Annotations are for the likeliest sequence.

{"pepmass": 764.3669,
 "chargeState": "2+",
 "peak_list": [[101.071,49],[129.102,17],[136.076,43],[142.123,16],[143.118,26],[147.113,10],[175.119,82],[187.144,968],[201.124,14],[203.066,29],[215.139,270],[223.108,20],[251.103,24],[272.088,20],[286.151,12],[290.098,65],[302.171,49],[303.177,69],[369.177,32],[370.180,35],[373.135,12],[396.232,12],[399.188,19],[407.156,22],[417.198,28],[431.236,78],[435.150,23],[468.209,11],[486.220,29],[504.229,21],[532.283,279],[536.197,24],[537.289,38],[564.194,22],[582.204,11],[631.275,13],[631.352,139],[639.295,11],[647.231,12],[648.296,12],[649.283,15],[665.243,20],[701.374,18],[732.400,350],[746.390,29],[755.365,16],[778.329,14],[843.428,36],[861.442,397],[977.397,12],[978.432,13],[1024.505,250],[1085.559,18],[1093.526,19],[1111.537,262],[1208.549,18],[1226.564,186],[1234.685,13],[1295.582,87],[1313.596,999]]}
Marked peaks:
mz,ion
175.119,y1 +R
303.177,y2 +Q
431.236,y3 +Q
532.283,y4 +T
631.352,y5 +V
732.400,y6 +T
861.442,y7 +E
1024.505,y8 +Y
1111.537,y9 +S
1226.564,y10 +D
1313.596,y11 +S
215.139,b2 +TI
302.171,b3 +S
417.198,b4 +D
504.229,b5 +S
286.151,y2-NH3
843.428,y7-H2O
1093.526,y9-H2O
1295.582,y11-H2O
648.296,y11-H2O(2+)
399.188,b4-H2O
486.220,b5-H2O
649.283,b6-H2O
778.329,b7-H2O
978.432,b9-H2O
187.144,a2
755.365,precursor-H2O(2+)
201.124,internal IS
203.066,internal SD
223.108,internal SY-CO
251.103,internal SY
272.088,internal SDS-H2O
290.098,internal SDS
101.071,imm. Q
136.076,imm. Y
What it could be:
#1 TISDSYETVTQQR (confident)
Molecular formula: C63H102N18O26
Precursor mass error: -1.3 ppm
Cleavages seen: 11 of 12
Order taken from the database: T1-I2

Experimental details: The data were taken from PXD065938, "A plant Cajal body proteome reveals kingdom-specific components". The sample material stems from Nicotiana benthamiana. Digestion enzyme: trypsin. Fragment m/z values are singly charged equivalents where a charge could be assigned, and as recorded otherwise.